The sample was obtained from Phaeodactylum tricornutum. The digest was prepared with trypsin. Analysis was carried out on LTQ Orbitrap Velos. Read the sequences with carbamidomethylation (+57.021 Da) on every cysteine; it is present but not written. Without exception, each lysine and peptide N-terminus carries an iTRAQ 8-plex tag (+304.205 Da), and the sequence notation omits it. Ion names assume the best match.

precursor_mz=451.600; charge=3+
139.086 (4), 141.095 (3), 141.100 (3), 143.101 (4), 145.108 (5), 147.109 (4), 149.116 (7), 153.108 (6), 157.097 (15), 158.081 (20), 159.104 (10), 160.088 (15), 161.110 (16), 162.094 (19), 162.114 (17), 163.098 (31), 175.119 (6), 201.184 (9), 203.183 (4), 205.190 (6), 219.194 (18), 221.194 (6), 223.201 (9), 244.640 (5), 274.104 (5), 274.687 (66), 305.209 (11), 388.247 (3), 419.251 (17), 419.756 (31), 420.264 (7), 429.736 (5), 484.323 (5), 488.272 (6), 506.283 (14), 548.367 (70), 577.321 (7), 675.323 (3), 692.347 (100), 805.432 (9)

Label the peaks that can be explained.
internal SAD = 274.104; y2²⁺ = 274.687; tag ion = 305.209; b1 = 419.251; b2-H2O = 488.272; b2 = 506.283; y2 = 548.367; b3 = 577.321; b4-NH3 = 675.323; b4 = 692.347; b5 = 805.432

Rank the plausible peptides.
  NSADLPK: good

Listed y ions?
y2.